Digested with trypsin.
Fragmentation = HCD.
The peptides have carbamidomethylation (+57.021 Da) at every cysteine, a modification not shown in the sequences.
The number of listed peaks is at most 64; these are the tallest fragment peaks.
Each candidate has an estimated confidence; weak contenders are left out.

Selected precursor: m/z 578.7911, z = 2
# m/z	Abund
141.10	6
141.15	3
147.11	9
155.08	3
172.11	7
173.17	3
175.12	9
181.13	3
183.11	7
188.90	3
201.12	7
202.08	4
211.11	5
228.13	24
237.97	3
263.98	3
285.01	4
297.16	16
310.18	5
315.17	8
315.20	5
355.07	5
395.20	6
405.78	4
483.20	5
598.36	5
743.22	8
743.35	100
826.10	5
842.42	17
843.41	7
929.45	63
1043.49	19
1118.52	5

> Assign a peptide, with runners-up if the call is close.
INSVYGQGYR
Chance of being right: 99%

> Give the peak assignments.
175.12 is y1; 202.08 is int. NS; 211.11 is b2-NH3; 228.13 is b2; 297.16 is b3-H2O; 315.17 is b3; 395.20 is y3; 743.35 is y6; 842.42 is y7; 929.45 is y8; 1043.49 is y9

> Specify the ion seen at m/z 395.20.
m/z 395.20 is identified as y3, representing the last 3 residues (GYR), charge 1+.